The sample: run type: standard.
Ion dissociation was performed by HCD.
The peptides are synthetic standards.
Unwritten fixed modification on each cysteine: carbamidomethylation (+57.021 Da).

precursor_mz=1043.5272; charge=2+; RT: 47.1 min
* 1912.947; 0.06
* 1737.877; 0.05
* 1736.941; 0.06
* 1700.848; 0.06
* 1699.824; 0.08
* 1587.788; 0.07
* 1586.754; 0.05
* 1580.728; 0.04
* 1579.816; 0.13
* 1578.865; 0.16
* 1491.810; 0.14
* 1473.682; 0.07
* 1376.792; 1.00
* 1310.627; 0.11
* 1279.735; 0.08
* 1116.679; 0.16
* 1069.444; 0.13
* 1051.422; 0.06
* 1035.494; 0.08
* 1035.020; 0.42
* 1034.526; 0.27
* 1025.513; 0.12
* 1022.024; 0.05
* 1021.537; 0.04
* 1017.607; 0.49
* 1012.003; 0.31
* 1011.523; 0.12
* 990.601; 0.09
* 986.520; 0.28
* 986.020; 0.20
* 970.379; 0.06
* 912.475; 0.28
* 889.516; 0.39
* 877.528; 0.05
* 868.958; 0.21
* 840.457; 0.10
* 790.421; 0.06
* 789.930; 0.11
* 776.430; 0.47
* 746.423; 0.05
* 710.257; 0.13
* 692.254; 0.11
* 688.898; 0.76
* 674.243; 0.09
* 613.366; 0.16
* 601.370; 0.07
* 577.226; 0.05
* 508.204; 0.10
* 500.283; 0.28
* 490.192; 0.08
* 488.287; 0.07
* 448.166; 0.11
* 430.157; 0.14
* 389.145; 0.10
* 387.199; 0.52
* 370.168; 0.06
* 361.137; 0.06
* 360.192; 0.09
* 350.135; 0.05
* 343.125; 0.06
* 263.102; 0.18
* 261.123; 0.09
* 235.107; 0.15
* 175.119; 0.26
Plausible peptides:
#1 DFSGTSDPYVKIYLLPDR, near certain
Theoretical neutral mass: 2085.0419 Da
Precursor error: -1.0 ppm
Explained intensity: 83%
Bonds covered: 16 of 17
Fragment ions: y1 at 175.119; a2 at 235.107; int PY at 261.123; b2 at 263.102; b3 at 350.135; int PYV at 360.192; int GTSD at 361.137; y3-NH3 at 370.168; y3 at 387.199; b4-H2O at 389.145; int PYVK at 488.287; b5-H2O at 490.192; y4 at 500.283; b5 at 508.204; b6-H2O at 577.226; int PYVKI at 601.370; y5 at 613.366; y11 2+ at 688.898; b7-H2O at 692.254; b7 at 710.257; y12 2+ at 746.423; y6 at 776.430; y13 2+ at 789.930; y14 2+ at 840.457; y15 2+ at 868.958; y7 at 889.516; y16 2+ at 912.475; b9 at 970.379; y17 2+ at 986.020; y17 2+ 13C at 986.520; y8 at 1017.607; prec-H2O 2+ at 1034.526; prec-NH3 2+ at 1035.020; b10-H2O at 1051.422; b10 at 1069.444; y9 at 1116.679; y10 at 1279.735; b12 at 1310.627; y11 at 1376.792; b13 at 1473.682; y12 at 1491.810; y13 at 1578.865; b14 at 1586.754; y15 at 1736.941